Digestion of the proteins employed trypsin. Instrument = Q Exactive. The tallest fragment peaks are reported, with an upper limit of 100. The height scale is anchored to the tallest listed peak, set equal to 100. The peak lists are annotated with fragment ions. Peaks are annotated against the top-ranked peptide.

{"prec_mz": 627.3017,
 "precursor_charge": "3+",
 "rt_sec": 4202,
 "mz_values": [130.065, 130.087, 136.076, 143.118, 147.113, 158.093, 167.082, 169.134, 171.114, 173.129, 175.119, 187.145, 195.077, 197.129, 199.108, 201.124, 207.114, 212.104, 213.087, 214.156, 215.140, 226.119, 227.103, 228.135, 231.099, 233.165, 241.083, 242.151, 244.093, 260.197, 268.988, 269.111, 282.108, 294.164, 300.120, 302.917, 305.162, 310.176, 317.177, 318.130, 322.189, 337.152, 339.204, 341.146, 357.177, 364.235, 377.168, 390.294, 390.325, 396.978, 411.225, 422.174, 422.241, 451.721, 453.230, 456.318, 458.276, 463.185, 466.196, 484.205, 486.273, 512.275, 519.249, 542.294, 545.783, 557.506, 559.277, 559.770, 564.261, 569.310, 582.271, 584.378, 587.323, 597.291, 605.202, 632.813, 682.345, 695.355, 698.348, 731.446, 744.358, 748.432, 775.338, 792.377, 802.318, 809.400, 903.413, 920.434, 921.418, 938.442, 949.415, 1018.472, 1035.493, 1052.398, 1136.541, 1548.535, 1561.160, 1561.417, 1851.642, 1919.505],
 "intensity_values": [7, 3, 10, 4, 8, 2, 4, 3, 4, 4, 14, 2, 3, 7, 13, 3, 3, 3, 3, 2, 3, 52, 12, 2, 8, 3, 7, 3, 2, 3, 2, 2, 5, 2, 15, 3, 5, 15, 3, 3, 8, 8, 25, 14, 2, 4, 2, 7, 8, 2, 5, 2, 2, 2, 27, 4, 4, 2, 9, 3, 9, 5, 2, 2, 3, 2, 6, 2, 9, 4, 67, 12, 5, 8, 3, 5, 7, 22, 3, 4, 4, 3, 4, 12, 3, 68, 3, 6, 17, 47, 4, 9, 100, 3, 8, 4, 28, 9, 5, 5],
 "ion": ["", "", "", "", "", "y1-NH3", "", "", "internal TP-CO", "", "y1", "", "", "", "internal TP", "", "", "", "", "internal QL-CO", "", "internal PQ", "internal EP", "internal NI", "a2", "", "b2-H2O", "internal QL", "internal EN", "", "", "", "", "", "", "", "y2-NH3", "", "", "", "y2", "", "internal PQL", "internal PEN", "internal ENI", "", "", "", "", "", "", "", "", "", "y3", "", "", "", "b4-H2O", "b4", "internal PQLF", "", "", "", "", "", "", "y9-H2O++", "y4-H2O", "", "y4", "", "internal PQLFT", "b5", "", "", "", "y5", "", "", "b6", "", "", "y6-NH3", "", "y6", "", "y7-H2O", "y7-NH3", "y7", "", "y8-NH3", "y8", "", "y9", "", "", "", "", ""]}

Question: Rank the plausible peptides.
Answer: EEPQLFTPENIEMFR, almost certain

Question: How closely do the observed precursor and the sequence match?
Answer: m/z calculated: 627.3013. Resulting error: +0.6 ppm.

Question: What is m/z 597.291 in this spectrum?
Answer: The ion b5 gives the peak at m/z 597.291; it corresponds to the first 5 residues (EEPQL), charge 1+.

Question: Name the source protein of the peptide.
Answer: Ribonucleoside-diphosphate reductase subunit beta (nrdB, A0A0B7GXB1, Treponema phagedenis), residues 242 to 256.

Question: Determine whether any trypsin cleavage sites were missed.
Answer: No.